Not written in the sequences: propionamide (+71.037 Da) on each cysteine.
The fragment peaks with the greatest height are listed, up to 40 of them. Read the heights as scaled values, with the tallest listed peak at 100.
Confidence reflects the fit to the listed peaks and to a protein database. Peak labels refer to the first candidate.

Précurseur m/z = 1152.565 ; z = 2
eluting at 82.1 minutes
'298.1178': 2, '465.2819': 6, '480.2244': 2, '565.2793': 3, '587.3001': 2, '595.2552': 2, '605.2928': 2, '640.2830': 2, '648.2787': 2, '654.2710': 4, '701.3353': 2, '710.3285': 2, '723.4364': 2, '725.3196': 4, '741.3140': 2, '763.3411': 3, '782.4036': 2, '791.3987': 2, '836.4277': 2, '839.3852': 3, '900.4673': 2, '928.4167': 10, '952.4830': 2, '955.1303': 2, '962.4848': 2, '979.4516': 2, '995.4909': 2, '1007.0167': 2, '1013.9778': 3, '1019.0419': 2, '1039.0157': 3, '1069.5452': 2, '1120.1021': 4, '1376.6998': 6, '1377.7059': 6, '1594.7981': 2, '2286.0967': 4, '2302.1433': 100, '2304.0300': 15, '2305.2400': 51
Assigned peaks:
- 928.4167: b8
- 1377.7059: y13 M+1
- 1376.6998: y13
- 725.3196: y7
- 654.2710: y6
- 1594.7981: y15
Best hit: YVTTCAFAPNTLLLATGSM(+15.99)DK
Confidence: uncertain, 60%
Alternatives: n/a

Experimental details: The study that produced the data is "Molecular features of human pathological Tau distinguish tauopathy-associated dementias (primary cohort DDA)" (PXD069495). The sample was sourced from Homo sapiens. Experimental condition: material: cerebral cortex; clinical group: Alzheimer disease; extract: sarkosyl-insoluble fraction. Protein cleavage by trypsin. Data acquired on timsTOF Pro.